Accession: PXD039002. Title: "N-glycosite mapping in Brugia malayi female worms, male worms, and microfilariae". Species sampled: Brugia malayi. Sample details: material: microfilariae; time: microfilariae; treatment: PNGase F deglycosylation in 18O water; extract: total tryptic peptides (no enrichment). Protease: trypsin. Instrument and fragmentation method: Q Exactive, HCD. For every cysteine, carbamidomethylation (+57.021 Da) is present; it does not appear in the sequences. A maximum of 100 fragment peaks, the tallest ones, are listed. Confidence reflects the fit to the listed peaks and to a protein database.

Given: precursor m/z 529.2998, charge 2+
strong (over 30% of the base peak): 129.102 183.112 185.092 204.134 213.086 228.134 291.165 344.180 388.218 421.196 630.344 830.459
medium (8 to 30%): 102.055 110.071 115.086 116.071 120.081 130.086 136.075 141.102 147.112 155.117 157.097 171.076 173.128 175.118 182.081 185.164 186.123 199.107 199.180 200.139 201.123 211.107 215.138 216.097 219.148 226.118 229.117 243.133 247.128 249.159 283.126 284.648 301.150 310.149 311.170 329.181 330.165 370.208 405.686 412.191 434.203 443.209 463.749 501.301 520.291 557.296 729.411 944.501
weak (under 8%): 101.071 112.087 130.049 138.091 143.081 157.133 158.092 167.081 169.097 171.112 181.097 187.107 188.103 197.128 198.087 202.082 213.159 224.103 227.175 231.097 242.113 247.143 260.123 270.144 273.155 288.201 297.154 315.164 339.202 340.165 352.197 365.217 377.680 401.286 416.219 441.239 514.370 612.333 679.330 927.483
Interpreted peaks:
147.112  y1 +K
204.134  y2 +G
291.165  y3 +S
388.218  y4 +P
501.301  y5 +L
630.344  y6 +E
729.411  y7 +V
830.459  y8 +T
944.501  y9 +N
228.134  b2 +IN
329.181  b3 +T
557.296  b5 +VE
129.102  y1-H2O
130.086  y1-NH3
186.123  y2-H2O
187.107  y2-NH3
273.155  y3-H2O
370.208  y4-H2O
612.333  y6-H2O
927.483  y9-NH3
463.749  y9-H2O++
211.107  b2-NH3
311.170  b3-H2O
200.139  a2
520.291  precursor-H2O++
224.103  int. PSG-H2O
242.113  int. PSG
297.154  int. NTV-H2O
315.164  int. NTV
330.165  int. TVE
102.055  imm(E)
Matches:
1. INTVELPSGK [confident, 99%]
Mods: none | Molecular formula: C46H80N12O16 | Calculated mass: 1056.5815 Da | Error: +3.3 ppm | Intensity explained: 40% | Cleavages seen: 9 of 9 | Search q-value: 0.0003 | Precursor neutral mass: 1056.585 Da | Order not shown by the fragments: none